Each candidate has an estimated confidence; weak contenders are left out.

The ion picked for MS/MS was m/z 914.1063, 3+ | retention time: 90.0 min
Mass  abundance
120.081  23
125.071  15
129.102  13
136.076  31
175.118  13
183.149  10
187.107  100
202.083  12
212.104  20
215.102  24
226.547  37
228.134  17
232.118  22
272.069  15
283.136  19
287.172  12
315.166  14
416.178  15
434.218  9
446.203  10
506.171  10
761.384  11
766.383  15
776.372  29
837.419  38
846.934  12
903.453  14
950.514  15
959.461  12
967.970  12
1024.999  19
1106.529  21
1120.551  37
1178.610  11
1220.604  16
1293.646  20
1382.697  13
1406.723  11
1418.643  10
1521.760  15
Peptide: DVSGGLYNENGLDIDDLIAYRDANK
P(correct): 99%
Other possibilities: none
Mods: none
Chemical formula: C117H182N32O44
Monoisotopic mass: 2739.2988 Da
Bonds covered: 13 of 24
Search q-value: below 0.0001
Species: Fervidobacterium pennivorans
Observed mass: 2739.297 Da
Termini: one end was not made by the enzyme
Order not fixed by the main ion series: D1-V2, S3-G5, N10-L12, D16-L17, Y20-K25
What each peak is:
y1-H2O: 129.102
imm Y: 136.076
a2: 187.107
SGG internal: 202.083
b2: 215.102
GGL internal: 228.134
y3-NH3: 315.166
b5: 416.178
y13^2+: 761.384
y6: 766.383
y7: 837.419
y16^2+: 903.453
y8: 950.514
y17-NH3^2+: 959.461
y17^2+: 967.970
y18^2+: 1024.999
y19^2+: 1106.529
y10: 1178.610
y11: 1293.646
y12: 1406.723
y13: 1521.760

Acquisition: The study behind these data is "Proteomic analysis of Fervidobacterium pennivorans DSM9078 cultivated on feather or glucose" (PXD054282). Taxon: Fervidobacterium pennivorans DSM 9078. Recorded for this sample: strain: DSM 9078; genome: CP003260. Enzyme: trypsin. Instrument | Orbitrap Exploris 480.